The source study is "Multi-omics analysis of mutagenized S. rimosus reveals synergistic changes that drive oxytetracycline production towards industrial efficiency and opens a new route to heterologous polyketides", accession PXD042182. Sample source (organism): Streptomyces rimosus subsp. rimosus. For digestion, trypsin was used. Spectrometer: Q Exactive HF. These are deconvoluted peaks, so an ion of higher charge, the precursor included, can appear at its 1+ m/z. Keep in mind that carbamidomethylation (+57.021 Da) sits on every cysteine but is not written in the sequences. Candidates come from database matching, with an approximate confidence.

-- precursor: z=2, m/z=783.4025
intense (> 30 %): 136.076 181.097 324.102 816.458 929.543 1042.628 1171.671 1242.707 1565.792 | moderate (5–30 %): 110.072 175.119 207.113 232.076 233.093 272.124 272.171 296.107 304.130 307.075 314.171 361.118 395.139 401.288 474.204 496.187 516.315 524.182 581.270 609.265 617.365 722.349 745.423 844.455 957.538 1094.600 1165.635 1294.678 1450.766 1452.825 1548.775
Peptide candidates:
  YCAEILAQTDLLR: 90%
Mods: only the fixed ones; Theoretical neutral mass: 1564.7919 Da; Precursor error: -0.9 ppm; Share of listed intensity explained: 66%; Bonds covered: 10 of 12
What each peak is: 136.08 [imm. Y]; 175.12 [y1]; 232.08 [internal CA]; 296.11 [a2]; 314.17 [internal AEI]; 324.10 [b2]; 361.12 [internal CAE]; 395.14 [b3]; 401.29 [y3]; 474.20 [internal CAEI]; 496.19 [a4]; 516.32 [y4]; 524.18 [b4]; 617.37 [y5]; 745.42 [y6]; 816.46 [y7]; 929.54 [y8]; 1042.63 [y9]; 1171.67 [y10]; 1242.71 [y11]